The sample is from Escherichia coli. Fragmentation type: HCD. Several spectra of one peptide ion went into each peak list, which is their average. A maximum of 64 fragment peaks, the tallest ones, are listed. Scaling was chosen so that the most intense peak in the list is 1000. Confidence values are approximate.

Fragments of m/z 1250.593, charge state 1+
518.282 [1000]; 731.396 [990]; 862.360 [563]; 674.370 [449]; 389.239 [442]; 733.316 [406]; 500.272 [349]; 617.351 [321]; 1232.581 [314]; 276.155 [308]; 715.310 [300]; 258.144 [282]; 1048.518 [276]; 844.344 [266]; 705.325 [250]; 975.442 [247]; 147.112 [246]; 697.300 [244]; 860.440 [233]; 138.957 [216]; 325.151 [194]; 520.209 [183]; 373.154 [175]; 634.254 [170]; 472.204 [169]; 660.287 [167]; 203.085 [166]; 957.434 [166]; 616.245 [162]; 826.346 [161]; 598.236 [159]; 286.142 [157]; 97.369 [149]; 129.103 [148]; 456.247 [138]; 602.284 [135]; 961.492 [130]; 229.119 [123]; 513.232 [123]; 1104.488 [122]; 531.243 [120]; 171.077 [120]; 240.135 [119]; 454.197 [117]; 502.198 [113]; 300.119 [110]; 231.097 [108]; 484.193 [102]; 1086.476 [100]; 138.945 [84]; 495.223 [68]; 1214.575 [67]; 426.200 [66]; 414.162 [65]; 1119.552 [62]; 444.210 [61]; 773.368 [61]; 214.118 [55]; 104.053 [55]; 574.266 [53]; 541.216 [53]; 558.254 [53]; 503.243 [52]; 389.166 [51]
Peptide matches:
  MASTEGGVEIEK (confidence 99%)
Mods: none; Elemental formula: C51H87N13O21S; Monoisotopic mass: 1249.5860 Da; Share of listed intensity explained: 72%; Cleavages seen: 11 of 11; Order not shown by the fragments: none
Matched peaks: Imm-M (104.053), y1-H2O (129.103), y1 (147.112), b2 (203.085), int. GGV (214.118), int. VE (229.119), int. TE (231.097), y2-H2O (258.144), y2 (276.155), int. GVE (286.142), int. ASTE (389.166), y3 (389.239), y4-H2O (500.272), y4 (518.282), b5 (520.209), b7-H2O (616.245), y5 (617.351), b7 (634.254), y6 (674.370), a8 (705.325), b8-H2O (715.310), y7 (731.396), b8 (733.316), b9-H2O (844.344), y8 (860.440), b9 (862.360), b10-H2O (957.434), y9 (961.492), b10 (975.442), y10 (1048.518), b11-H2O (1086.476), b11 (1104.488), y11 (1119.552), parent-H2O (1232.581)